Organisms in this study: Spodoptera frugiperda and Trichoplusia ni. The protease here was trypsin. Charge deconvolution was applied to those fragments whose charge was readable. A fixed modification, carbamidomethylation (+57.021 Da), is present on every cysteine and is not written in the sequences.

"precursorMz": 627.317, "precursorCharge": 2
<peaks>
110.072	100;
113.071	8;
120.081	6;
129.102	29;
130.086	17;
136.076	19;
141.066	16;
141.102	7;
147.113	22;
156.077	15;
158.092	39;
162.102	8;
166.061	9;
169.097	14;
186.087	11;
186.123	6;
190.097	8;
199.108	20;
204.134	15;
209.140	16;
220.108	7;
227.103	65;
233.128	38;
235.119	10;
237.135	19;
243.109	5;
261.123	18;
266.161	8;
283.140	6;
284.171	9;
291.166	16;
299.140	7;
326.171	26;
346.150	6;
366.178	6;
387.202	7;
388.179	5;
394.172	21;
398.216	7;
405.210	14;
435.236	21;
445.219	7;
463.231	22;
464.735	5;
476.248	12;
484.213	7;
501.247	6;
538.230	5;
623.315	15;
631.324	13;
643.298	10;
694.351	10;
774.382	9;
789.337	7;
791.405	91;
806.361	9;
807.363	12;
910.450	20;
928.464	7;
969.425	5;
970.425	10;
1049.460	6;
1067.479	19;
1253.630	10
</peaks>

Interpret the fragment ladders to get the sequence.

The precursor appears at m/z 627.317 with charge 2+; its neutral mass is 1252.619 Da.

With water plus a proton (19.018) as the starting point, the y ladder from the C-terminus reads:
y1 147.113: +128.095 = K
y2 204.134: +57.021 = G
y3 291.166: +87.032 = S
y4 405.210: +114.044 = N
y5 476.248: +71.038 = A
y6 623.315: +147.067 = F
y7 694.351: +71.036 = A
y8 791.405: +97.054 = P
y9 928.464: +137.059 = H
Last y ion to whole peptide (MH+): 325.16 = a stretch of undetermined residues

b ladder, read from the N-terminal end, beginning with a proton (1.007):
b2 227.103: +226.096 = tentatively E + P, order unknown
b3 326.171: +99.068 = V
b4 463.231: +137.060 = H
b6 631.324: +168.093 = tentatively A + P, order unknown

What the steps support is {226.096}VHPAFANSGK; they leave the rest open.

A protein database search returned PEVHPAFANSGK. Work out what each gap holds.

226.096 = PE (calculated 226.095)
Total: 1252.620 Da calculated, 1252.619 Da from the precursor.

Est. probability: 99%
Explained peaks: 147.11 y1, 204.13 y2, 291.17 y3, 405.21 y4, 476.25 y5, 623.32 y6, 694.35 y7, 791.41 y8, 928.46 y9, 464.74 y9++, 227.10 b2, 326.17 b3, 463.23 b4, 631.32 b6, 129.10 y1-H2O, 130.09 y1-NH3, 186.12 y2-H2O, 387.20 y4-H2O, 388.18 y4-NH3, 774.38 y8-NH3, 910.45 y9-H2O, 445.22 b4-H2O, 199.11 a2, 435.24 a4, 1253.63 precursor, 141.10 PA-CO internal, 158.09 AN-CO internal, 169.10 PA internal, 186.09 AN internal, 209.14 VH-CO internal, 235.12 HP internal, 237.14 VH internal, 366.18 EVH internal, 501.25 PAFAN internal, 110.07 immonium H, 120.08 immonium F